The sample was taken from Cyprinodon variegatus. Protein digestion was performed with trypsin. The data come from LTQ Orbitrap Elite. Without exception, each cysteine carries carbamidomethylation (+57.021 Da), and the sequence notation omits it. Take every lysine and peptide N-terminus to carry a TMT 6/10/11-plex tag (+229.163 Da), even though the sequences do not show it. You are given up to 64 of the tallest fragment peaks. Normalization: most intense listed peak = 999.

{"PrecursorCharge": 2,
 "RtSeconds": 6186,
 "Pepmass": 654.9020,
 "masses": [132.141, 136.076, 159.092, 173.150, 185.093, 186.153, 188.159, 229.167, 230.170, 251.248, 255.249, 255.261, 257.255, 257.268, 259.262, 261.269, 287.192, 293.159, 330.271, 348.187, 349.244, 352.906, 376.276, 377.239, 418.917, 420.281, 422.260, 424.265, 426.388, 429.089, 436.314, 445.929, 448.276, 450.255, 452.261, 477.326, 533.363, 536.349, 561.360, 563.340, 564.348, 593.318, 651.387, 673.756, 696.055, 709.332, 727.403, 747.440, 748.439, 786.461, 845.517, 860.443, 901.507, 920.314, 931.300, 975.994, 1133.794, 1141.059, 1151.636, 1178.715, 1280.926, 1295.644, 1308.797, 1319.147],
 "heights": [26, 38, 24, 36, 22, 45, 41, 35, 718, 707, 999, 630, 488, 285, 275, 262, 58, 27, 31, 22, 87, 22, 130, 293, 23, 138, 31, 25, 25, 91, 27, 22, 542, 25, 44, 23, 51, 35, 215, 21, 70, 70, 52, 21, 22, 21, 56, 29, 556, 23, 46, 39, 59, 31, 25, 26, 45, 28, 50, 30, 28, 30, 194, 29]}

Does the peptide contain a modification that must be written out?
No, there is none to report.

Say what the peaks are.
{"230.17": "whole tag", "349.24": "a1", "376.28": "y1", "377.24": "b1", "420.28": "a2", "422.26": "y6-H2O 2+", "448.28": "b2", "477.33": "y2", "533.36": "a3", "561.36": "b3", "651.39": "y4", "748.44": "y5", "1308.80": "p"}

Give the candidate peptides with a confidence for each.
- FAIPSSTK [firm]

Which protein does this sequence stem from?
Si:dkey-256h2.1 (A0A3Q2D0Q9), residues 533 to 540.

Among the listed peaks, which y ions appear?
y1, y2, y4 and y5.

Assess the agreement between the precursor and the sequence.
The error is +3.0 ppm, given a calculated m/z of 654.9000.

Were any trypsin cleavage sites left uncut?
No missed cleavages.